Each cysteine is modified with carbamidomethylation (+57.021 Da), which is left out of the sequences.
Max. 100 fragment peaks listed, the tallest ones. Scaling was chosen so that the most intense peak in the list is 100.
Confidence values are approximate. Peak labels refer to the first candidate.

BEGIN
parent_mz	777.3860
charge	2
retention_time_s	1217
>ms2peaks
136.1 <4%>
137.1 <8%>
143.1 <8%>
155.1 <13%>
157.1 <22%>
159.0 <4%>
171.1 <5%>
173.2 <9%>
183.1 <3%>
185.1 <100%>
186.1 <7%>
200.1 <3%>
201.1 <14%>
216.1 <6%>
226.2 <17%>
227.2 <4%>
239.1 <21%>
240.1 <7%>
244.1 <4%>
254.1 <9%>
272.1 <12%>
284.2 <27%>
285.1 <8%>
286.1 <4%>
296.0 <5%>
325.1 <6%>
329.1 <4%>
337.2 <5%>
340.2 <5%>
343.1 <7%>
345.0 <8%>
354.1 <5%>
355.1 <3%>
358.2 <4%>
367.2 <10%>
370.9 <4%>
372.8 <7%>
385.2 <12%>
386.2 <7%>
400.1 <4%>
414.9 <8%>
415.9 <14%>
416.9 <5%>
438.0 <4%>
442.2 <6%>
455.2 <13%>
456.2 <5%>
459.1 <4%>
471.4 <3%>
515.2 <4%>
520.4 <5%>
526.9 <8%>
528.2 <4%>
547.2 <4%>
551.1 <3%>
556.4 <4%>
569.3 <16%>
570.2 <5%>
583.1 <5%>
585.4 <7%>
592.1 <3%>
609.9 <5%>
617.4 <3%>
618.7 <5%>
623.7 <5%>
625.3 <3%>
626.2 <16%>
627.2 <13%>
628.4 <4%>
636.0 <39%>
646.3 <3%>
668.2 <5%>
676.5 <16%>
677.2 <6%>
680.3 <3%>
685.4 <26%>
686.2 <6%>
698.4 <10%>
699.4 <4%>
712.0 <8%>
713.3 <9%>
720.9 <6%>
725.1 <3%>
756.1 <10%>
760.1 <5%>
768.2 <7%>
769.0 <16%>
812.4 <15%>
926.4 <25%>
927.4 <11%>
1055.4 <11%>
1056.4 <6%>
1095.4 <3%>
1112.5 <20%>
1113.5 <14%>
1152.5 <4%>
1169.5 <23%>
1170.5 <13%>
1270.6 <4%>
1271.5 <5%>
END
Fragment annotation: y(1)+ = 155.1 | y(2)+ = 226.2 | y(3)+ = 354.1 | y(4)+ = 455.2 | y(5)+ = 569.3 | y(6)+ = 698.4 | y(7)+ = 812.4 | y(8)+ = 926.4 | y(9)+ = 1055.4 | y(9)++ = 528.2 | y(10)+ = 1112.5 | y(11)+ = 1169.5 | y(12)+ = 1270.6 | y(12)++ = 636.0 | y(13)++ = 685.4 | b(2)+ = 185.1 | b(3)+ = 284.2 | b(4)+ = 385.2 | b(5)+ = 442.2 | y(1)-H2O+ = 137.1 | y(3)-NH3+ = 337.2 | y(6)-H2O+ = 680.3 | y(10)-NH3+ = 1095.4 | y(11)-NH3+ = 1152.5 | y(14)-H2O++ = 712.0 | b(4)-H2O+ = 367.2 | a(2)+ = 157.1 | a(6)+ = 471.4 | y(4)+ M+1 = 456.2 | y(5)+ M+1 = 570.2 | y(6)+ M+1 = 699.4 | y(8)+ M+1 = 927.4 | y(9)+ M+1 = 1056.4 | y(10)+ M+1 = 1113.5 | y(11)+ M+1 = 1170.5
Best match: IAVTGGENNENTQAK(+8) [confident, 99%]
PTMs: a heavy SILAC label on K15 | Calculated mass: 1552.7573 Da | Mass error: +0.1 ppm | Intensity explained: 54% | Backbone bonds with an ion: 13 of 14 | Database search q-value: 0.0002 | Source protein: Increased sodium tolerance protein 2 (IST2, P38250) | Organism: Saccharomyces cerevisiae | Precursor neutral mass: 1552.757 Da | Residues the ladder does not order: I1-A2

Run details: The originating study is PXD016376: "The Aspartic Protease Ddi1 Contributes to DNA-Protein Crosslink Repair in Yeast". Source species: Saccharomyces cerevisiae. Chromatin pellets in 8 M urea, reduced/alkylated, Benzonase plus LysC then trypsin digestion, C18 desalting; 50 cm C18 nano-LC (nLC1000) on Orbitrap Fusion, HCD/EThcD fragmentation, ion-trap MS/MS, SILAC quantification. Experimental condition: material: chromatin fraction. Proteins were subjected to digestion with trypsin. The measurements used Orbitrap Fusion as the mass spectrometer and HCD for fragmentation. Fragment masses are of low resolution, good to about 0.5 m/z.